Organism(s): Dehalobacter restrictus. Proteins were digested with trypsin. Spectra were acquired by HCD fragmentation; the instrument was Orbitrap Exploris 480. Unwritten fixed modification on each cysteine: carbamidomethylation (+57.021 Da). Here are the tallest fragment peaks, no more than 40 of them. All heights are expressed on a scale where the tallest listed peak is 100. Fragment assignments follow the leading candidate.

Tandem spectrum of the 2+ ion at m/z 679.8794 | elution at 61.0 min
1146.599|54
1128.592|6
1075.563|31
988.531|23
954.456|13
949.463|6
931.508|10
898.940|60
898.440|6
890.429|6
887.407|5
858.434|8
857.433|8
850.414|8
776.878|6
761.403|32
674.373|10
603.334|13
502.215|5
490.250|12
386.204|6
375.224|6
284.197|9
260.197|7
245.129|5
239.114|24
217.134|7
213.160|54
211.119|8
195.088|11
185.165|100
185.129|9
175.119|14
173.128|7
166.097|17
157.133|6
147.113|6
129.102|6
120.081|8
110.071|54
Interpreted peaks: 147.113 is y1, 260.197 is y2, 375.224 is y3, 490.250 is y4, 603.334 is y5, 674.373 is y6, 761.403 is y7, 931.508 is y9, 988.531 is y10, 1075.563 is y11, 1146.599 is y12, 213.160 is b2, 284.197 is b3, 129.102 is y1-H2O, 1128.592 is y12-H2O, 185.165 is a2, 157.133 is int(IA-CO), 185.129 is int(IA)
Best match: VIASGGISALDDLK - very strong
Chemical formula: C59H103N15O21 | Theoretical neutral mass: 1357.7453 Da | Mass error: -0.8 ppm | Intensity explained: 57% | Backbone bonds with an ion: 11 of 13 | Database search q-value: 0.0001 | Source protein: 1-(5-phosphoribosyl)-5-[(5-phosphoribosylamino)methylideneamino] imidazole-4-carboxamide isomerase (hisA, A0A857DKV2) | Protein positions: 193-206 | Neutral mass: 1357.744 Da | Order not fixed by the main ion series: V1-I2, G6-I7